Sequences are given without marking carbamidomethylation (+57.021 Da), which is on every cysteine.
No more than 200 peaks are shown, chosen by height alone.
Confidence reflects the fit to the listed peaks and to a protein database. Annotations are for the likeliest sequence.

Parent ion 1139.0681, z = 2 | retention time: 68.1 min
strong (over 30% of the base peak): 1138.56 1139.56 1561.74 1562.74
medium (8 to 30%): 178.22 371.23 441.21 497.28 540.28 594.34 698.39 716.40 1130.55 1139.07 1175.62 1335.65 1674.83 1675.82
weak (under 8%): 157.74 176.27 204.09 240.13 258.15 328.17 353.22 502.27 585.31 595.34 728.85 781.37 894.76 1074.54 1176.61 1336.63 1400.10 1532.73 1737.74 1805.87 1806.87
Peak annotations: y4 = 497.28, y5 +P = 594.34, y12 = 1175.62, y13 +C = 1335.65, y15 +PE = 1561.74, y15++ = 781.37, y16 +L = 1674.83, y17 +M = 1805.87, y20++ +KLT = 1074.54, b2 +EK = 258.15, b3 +L = 371.23, b6 +TML = 716.40, b13++ = 728.85, b2-H2O = 240.13, b3-H2O = 353.22, b5-H2O = 585.31, b6-H2O = 698.39, precursor-NH3++ = 1130.55, precursor++ = 1139.07, y5 iso1 = 595.34, y15 iso1 = 1562.74, y17 iso1 = 1806.87
Shortlist:
- EKLTMLPECPEGAGGLPPPQR	99%
Mods: only the fixed ones; Formula: C98H161N27O31S2; From protein: Retinal-specific phospholipid-transporting ATPase ABCA4 (ABCA4, P78363); Measured neutral mass: 2276.122 Da; Residues the ladder does not order: P7-E8, P10-A13, G14-L16, P18-R21

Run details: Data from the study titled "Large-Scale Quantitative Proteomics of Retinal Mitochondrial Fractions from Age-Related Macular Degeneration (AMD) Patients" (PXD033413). Taxon: Homo sapiens. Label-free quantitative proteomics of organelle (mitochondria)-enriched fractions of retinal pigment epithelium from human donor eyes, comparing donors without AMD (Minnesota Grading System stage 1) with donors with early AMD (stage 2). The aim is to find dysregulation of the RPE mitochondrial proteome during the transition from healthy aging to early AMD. Experimental condition: material: retinal pigment epithelium, organelle-enriched fraction; clinical group: early AMD (Minnesota Grading System stage 2). Peptides were generated by digestion with trypsin. Note that the instrument was Orbitrap Fusion Lumos.